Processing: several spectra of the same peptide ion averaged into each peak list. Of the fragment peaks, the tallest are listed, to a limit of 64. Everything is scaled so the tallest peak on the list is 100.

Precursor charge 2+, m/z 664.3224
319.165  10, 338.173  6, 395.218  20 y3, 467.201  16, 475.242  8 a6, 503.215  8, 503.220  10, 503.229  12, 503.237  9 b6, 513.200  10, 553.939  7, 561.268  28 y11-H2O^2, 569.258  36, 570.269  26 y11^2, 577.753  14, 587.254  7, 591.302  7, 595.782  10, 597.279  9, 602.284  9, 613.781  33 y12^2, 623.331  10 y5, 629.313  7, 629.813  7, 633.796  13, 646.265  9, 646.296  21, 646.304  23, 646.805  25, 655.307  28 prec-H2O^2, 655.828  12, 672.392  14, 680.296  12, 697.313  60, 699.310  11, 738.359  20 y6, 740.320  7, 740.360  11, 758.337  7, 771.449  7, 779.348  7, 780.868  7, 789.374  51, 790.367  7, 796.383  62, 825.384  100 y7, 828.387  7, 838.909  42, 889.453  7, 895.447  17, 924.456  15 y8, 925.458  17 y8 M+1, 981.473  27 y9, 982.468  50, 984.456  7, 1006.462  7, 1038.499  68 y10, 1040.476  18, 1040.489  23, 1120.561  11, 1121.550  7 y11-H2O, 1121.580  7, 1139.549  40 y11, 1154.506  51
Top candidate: TSTGGVSDEVTFK
Match probability: 0.99
Monoisotopic mass: 1326.6303 Da
Matched intensity: 36%
Bonds covered: 9 of 12

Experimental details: The sample comes from Zea mays. Fragmentation mode: CID.